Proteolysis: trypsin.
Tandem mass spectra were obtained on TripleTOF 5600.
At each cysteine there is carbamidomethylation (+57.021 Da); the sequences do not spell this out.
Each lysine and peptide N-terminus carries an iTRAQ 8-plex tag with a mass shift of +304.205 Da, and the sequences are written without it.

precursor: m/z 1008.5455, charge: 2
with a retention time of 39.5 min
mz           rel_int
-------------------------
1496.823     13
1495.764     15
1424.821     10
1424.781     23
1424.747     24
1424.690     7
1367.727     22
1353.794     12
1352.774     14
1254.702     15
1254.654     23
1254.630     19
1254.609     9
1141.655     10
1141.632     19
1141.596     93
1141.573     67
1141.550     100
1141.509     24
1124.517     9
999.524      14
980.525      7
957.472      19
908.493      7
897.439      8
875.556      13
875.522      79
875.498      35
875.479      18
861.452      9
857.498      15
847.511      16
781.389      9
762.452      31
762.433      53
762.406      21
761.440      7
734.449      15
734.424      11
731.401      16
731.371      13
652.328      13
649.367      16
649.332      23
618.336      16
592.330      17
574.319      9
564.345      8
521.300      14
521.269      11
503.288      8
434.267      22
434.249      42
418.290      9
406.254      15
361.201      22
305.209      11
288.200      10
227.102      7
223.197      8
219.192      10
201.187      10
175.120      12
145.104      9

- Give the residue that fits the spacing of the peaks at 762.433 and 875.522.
  The two peaks differ by 113.089; this matches leucine or isoleucine (L/I), residue mass 113.084.

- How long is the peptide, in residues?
  Residue count: 15.

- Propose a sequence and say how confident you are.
  #1 ESAGLIPSPELQEWR (confident, 99%)

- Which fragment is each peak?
  175.120 y1 | 361.201 y2 | 406.254 a1 | 434.249 b1 | 574.319 b3-H2O | 592.330 b3 | 652.328 internal PSPELQ | 731.371 y5 | 762.433 b5 | 857.498 b6-H2O | 875.522 b6 | 957.472 y7 | 999.524 precursor-H2O²⁺ | 1124.517 y9-NH3 | 1141.573 y9 | 1254.654 y10 | 1367.727 y11 | 1424.747 y12 | 1495.764 y13

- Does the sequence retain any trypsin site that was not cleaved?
  Missed sites: 0.

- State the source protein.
  55 kDa erythrocyte membrane protein (MPP1, A0ABI7VTB0), residues 213 to 227.

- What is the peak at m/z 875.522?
  The ion observed at m/z 875.522 is b6. It represents the first 6 residues (ESAGLI), charge 1+.